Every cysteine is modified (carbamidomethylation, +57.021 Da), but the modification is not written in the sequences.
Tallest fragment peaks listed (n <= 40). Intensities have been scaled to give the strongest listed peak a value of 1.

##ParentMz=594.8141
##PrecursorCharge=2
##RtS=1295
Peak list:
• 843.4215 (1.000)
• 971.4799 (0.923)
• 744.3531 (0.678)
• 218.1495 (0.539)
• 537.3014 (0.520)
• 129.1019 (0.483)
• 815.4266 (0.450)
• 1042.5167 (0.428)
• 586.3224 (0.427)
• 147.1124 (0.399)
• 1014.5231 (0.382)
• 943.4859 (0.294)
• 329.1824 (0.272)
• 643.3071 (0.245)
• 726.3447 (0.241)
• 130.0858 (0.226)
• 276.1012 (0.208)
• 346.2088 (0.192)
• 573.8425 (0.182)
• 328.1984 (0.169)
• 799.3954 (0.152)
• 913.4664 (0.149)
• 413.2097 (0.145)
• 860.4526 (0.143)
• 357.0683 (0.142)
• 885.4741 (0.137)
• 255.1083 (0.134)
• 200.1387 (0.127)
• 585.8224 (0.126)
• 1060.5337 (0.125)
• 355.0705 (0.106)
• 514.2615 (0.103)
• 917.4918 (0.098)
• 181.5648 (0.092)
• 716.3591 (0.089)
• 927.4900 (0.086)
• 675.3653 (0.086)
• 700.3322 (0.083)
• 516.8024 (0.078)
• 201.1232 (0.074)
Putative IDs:
  DRLEETVQAK: 99%
Formula: C49H85N15O19
Intensity explained: 79%
Cleavages seen: 8 of 9
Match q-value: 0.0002
From protein: Coronin-1A (CORO1A, P31146)
Species: Homo sapiens
Measured neutral mass: 1187.614 Da
Order not fixed by the main ion series: L3-E4
Interpreted peaks:
129.10: y_1-H2O
130.09: y_1-NH3
147.11: y_1
200.14: y_2-H2O
201.12: y_2-NH3
218.15: y_2
255.11: b_2-NH3
328.20: y_3-H2O
329.18: y_3-NH3
346.21: y_3
413.21: b_7-H2O²⁺
514.26: b_4
537.30: y_9²⁺
643.31: b_5
675.37: y_6
716.36: a_6
726.34: b_6-H2O
744.35: b_6
815.43: a_7
843.42: b_7
917.49: y_8
943.49: a_8
971.48: b_8
1014.52: a_9
1042.52: b_9

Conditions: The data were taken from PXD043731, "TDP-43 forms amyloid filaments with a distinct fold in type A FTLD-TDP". Sample origin: Homo sapiens. Digestion of the proteins employed chymotrypsin. These are HCD spectra acquired on Orbitrap Eclipse.